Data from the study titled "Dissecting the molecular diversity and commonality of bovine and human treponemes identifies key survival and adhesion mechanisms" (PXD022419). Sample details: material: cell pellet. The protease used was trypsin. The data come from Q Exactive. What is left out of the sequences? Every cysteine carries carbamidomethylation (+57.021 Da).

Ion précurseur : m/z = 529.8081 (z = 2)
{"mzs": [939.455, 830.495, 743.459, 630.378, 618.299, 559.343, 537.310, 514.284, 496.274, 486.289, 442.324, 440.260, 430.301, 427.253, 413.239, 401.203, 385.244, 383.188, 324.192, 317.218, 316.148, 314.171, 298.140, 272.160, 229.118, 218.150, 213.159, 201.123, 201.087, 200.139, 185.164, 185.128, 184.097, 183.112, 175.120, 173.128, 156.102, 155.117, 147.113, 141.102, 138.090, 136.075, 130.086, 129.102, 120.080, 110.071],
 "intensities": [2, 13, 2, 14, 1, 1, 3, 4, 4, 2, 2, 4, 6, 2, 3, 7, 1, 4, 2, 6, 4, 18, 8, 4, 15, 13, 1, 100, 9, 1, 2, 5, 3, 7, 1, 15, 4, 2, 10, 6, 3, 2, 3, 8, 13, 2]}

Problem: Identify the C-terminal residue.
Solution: K, lysine.

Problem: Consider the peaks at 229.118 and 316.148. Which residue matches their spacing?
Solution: Here the gap is 87.030, a match for serine (S) with its residue mass of 87.032.

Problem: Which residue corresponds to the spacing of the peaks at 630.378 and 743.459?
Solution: The difference is 113.081, which corresponds to leucine or isoleucine (L/I), residue mass 113.084.

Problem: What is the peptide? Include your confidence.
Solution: DLSLAELVAK
Est. probability: 99%

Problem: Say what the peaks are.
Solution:
147.113: y1
218.150: y2
317.218: y3
430.301: y4
559.343: y5
630.378: y6
743.459: y7
830.495: y8
229.118: b2
316.148: b3
129.102: y1-H2O
130.086: y1-NH3
200.139: y2-H2O
298.140: b3-H2O
201.123: a2
185.128: internal LA
185.164: internal LV-CO
201.087: internal AE
213.159: internal LV
272.160: internal SLA
314.171: internal LAE
385.244: internal LSLA
401.203: internal SLAE
413.239: internal AELV
427.253: internal LAEL

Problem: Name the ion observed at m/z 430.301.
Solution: mz=430.301; ion=y4; description=the last 4 residues (LVAK), charge 1+

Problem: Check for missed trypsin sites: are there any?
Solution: No missed cleavages.

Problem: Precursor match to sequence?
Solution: -0.3 ppm, based on a calculated m/z of 529.8082.

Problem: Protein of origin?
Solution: Large ribosomal subunit protein uL29 (rpmC, A0AA87THE6, Treponema medium), residues 8 to 17.